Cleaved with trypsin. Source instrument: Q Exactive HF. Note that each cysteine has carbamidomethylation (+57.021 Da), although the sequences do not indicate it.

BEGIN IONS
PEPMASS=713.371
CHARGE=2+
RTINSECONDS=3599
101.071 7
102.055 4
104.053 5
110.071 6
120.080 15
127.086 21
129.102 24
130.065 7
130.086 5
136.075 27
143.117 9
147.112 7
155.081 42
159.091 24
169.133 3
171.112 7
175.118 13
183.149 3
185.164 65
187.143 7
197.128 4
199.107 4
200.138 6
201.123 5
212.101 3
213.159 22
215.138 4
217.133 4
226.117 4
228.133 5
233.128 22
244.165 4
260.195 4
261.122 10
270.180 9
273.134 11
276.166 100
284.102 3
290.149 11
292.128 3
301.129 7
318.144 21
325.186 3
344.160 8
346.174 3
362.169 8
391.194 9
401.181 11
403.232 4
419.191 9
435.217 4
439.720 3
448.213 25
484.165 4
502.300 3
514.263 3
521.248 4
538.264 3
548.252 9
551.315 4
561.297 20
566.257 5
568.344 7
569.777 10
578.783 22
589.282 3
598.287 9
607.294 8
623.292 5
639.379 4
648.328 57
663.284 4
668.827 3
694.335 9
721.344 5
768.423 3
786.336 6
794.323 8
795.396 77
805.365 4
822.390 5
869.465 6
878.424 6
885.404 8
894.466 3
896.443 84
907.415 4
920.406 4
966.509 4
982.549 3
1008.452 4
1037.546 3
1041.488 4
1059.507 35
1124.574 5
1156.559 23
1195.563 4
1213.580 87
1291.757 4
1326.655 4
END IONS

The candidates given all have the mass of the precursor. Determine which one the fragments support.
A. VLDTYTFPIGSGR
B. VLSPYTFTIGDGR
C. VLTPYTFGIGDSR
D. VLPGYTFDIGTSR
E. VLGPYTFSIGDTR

It's E: VLGPYTFSIGDTR. Matched b and y ions: 5 for A, 5 for B, 5 for C, 9 for D and 16 for E.

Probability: 99%
Labelled peaks:
mz,ion
120.08,imm F
127.09,internal-GP-CO
136.08,imm Y
155.08,internal-GP
175.12,y1
185.16,a2
201.12,internal-SI
213.16,b2
233.13,internal-PY-CO
261.12,internal-PY
270.18,b3
276.17,y2
318.14,internal-GPY
344.16,internal-PYT-H2O
362.17,internal-PYT
391.19,y3
419.19,internal-GPYT
439.72,y8-H2O^2
448.21,y4
521.25,y9-H2O^2
561.30,y5
569.78,y10-H2O^2
578.78,y10^2
598.29,y11-H2O^2
607.29,y11^2
648.33,y6
795.40,y7
896.44,y8
1041.49,y9-H2O
1059.51,y9
1156.56,y10
1195.56,y11-H2O
1213.58,y11
1326.66,y12
Further peaks fit a co-eluting peptide: AVAHDEYVPFTIMDNQMR (3+, m/z 713.00): b2 171.11, y5 663.28, b7 786.34, y6 794.32, b8 885.40, y7 907.42, y8 1008.45